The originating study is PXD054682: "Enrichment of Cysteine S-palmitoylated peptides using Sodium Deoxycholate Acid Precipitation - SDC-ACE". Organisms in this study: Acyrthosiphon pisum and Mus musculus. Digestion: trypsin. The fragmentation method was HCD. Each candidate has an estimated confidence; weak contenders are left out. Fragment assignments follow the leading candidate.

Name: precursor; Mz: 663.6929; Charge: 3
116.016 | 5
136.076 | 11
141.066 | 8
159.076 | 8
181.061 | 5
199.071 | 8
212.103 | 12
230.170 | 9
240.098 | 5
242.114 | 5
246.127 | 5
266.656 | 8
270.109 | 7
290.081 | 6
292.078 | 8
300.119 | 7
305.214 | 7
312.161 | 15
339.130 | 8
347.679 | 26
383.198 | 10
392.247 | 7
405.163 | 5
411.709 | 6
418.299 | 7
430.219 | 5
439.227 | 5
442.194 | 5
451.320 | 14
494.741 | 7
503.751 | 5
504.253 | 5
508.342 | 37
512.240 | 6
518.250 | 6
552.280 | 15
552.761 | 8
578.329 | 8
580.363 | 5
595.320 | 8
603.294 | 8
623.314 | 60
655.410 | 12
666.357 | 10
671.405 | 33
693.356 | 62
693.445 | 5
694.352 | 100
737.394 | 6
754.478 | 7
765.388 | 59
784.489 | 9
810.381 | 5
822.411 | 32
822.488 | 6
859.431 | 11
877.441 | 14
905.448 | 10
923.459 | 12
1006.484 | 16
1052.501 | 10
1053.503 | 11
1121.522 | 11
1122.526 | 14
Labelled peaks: 451.320 = y1+, 508.342 = y2+, 671.405 = y3+, 784.489 = y4+, 418.299 = b1+, 578.329 = b2+, 693.356 = b3+, 877.441 = b5+, 1006.484 = b6+, 859.431 = b5-H2O+, 300.119 = DPS internal, 442.194 = PSEQ internal, 136.076 = Imm-Y, 305.214 = intact tag
Proposed peptide: [TMTpro]-LC[Carbamidomethyl]DPSEQALYGK[TMTpro]
Match confidence: confident, 99%
Precursor error: +1.7 ppm
Matched intensity: 28%
Cleavages seen: 9 of 11
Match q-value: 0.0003
From protein: Mitochondrial amidoxime-reducing component 1 (Mtarc1, Q9CW42)
Protein positions: 302-313
Observed mass: 1988.057 Da
Order not shown by the fragments: P4-S5, Q7-A8